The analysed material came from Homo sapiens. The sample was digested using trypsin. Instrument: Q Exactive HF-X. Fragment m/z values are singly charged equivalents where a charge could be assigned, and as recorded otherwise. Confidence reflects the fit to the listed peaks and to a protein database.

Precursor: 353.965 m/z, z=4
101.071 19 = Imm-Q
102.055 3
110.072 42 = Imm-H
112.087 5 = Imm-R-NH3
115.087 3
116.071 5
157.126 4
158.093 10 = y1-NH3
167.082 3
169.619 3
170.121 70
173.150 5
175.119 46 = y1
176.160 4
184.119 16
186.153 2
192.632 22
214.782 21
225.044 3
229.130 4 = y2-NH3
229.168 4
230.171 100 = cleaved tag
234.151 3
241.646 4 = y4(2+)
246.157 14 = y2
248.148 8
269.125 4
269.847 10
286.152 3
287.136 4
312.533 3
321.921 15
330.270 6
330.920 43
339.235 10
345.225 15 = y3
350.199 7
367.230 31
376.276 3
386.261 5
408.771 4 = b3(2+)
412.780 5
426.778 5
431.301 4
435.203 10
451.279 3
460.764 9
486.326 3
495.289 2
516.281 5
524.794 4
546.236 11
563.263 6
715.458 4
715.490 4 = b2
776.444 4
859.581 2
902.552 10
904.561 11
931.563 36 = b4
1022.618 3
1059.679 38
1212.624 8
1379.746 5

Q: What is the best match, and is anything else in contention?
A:
1. [+229.1629]-QK[+229.1629]TDHVAR 0.99

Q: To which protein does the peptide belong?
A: Origin recognition complex subunit 3 (ORC3, Q9UBD5), residues 698 to 705.

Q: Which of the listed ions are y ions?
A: y1, y2, y3 and y4.

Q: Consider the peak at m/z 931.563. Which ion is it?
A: m/z 931.563 is b4: the first 4 residues (QKTD), charge 1+.

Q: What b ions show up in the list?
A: b2, b3 and b4.